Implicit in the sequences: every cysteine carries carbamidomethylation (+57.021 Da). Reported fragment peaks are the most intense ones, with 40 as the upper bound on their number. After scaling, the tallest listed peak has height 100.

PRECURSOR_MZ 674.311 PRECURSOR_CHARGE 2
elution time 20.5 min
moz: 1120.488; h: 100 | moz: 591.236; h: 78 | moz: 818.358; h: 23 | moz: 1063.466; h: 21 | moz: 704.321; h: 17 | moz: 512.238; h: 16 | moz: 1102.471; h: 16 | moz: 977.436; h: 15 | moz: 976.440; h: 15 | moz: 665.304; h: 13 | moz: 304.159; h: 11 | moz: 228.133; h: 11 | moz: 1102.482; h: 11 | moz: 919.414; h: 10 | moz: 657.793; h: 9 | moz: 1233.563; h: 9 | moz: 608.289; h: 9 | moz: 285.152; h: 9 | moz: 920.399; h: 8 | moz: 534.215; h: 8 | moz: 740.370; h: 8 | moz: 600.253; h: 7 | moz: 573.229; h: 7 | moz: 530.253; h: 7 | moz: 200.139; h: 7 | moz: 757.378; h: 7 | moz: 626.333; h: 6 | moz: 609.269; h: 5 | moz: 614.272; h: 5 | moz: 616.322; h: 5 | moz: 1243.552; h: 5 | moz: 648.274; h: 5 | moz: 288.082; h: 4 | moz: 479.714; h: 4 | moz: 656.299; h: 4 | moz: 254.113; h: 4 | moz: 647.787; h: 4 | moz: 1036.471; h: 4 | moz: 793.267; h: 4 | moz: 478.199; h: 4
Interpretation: NIGSGTNIGDDER
Confidence: confident
PTMs: none; Chemical formula: C52H86N18O24; Calculated monoisotopic mass: 1346.6062 Da; Bonds covered: 10 of 12; Protein: TadG/vWA-family protein CpaL (cpaL, A0A0H3C404); Location: 530-542; Protein's organism: Caulobacter vibrioides
Peaks accounted for:
1120.488  y(11)
591.236  y(5)
818.358  y(7)
1063.466  y(10)
704.321  y(6)
512.238  b(6)-H2O
1102.471  y(11)-H2O
977.436  y(9) M+1
976.440  y(9)
665.304  precursor-H2O++
304.159  y(2)
228.133  b(2)
919.414  y(8)
1233.563  y(12)
608.289  y(12)-H2O++
285.152  b(3)
534.215  y(4)
740.370  b(8)-NH3
573.229  y(5)-H2O
530.253  b(6)
200.139  a(2)
757.378  b(8)
288.082  int(GDD)
479.714  y(9)-H2O++

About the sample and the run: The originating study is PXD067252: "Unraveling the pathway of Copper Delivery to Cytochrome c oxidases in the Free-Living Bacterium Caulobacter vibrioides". Source species: Caulobacter vibrioides NA1000. Digestion of the proteins employed trypsin. These spectra were measured on timsTOF Pro.